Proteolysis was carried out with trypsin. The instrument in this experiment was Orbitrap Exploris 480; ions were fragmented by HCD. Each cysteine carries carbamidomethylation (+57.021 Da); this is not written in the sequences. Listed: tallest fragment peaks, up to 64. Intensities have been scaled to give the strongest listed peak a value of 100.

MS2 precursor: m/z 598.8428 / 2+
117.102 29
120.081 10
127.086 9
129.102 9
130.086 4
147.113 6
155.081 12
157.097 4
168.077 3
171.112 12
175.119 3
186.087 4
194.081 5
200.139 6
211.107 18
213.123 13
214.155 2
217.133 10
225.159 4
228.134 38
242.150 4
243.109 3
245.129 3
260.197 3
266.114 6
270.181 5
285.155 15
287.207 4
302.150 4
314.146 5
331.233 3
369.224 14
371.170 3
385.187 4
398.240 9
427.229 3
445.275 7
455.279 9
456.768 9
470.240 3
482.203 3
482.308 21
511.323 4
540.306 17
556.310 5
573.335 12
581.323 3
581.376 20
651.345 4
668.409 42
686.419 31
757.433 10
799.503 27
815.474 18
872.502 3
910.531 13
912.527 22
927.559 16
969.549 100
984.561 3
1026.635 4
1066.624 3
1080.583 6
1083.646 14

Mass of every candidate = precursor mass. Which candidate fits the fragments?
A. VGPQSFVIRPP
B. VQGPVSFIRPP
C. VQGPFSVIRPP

C. How many b and y ions match? 7 for A, 10 for B and 12 for C.

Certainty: near certain
Peak annotations: [(120.081, "Imm-F"), (127.086, "internal GP-CO"), (155.081, "internal GP"), (186.087, "internal QG"), (200.139, "a_2"), (211.107, "b_2-NH3"), (213.123, "y_2"), (217.133, "internal PF-CO"), (228.134, "b_2"), (245.129, "internal PF"), (285.155, "b_3"), (302.150, "internal GPF"), (369.224, "y_3"), (456.768, "y_8^2+"), (482.308, "y_4"), (540.306, "y_10-H2O^2+"), (581.376, "y_5"), (668.409, "y_6"), (815.474, "y_7"), (912.527, "y_8"), (969.549, "y_9"), (984.561, "b_9"), (1080.583, "y_10-NH3")]